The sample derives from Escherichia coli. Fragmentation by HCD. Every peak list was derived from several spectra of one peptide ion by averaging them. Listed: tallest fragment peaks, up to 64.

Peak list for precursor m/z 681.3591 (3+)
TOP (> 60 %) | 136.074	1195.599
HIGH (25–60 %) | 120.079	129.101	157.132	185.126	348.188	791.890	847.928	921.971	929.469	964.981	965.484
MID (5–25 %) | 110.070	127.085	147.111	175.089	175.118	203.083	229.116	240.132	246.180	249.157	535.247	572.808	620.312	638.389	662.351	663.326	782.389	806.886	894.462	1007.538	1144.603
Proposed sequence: IAYLEEKPEMAEHLAAVK (prob. 0.90)
PTMs: none
Bond coverage: 8 of 17
Order taken from the database: L4-E6, P8-E12, H13-A16
Interpreted peaks: 110.07 H immonium, 129.10 y1-H2O, 136.07 Y immonium, 147.11 y1, 157.13 a2, 175.09 int. MA-CO, 185.13 b2, 203.08 int. MA, 246.18 y2, 348.19 b3, 638.39 y6, 662.35 y12^2, 782.39 y14-H2O^2, 847.93 y15^2, 929.47 y16^2, 964.98 y17^2, 965.48 y17^2 isotope, 1195.60 y11